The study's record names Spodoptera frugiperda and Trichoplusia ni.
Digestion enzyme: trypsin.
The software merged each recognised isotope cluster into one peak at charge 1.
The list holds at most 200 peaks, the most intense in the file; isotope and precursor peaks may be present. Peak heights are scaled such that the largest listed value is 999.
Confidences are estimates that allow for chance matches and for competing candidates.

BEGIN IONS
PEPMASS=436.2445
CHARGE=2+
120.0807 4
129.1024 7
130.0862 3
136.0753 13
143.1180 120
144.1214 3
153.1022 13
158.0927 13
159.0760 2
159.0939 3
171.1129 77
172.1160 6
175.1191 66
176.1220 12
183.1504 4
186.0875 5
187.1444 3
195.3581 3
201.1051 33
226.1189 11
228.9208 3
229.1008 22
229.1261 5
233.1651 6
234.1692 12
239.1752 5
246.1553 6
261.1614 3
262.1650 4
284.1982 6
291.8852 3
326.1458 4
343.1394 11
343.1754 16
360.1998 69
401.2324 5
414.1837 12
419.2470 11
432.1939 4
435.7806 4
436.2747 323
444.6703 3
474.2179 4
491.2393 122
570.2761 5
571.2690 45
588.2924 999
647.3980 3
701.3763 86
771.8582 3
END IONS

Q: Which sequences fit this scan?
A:
* GIIPMNAR (0.99)

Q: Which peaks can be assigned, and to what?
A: 143.12 a2, 144.12 a2 M+1, 153.10 b2-H2O, 158.09 y1-NH3, 159.09 y1-NH3 M+1, 171.11 b2, 172.12 b2 M+1, 175.12 y1, 176.12 y1 M+1, 186.09 internal-NA, 201.11 internal-PM-CO, 229.10 internal-PM, 246.16 y2, 284.20 b3, 343.18 y3-NH3, 360.20 y3, 414.18 internal-PMNA, 474.22 y4-NH3, 491.24 y4, 571.27 y5-NH3, 588.29 y5, 701.38 y6

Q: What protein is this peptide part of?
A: RNA-splicing ligase RtcB homolog (LOC118266935, A0A9R0D110, Spodoptera frugiperda), residues 160 to 167; the same sequence is also encoded elsewhere (other genes: 2).

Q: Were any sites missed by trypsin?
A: It has none.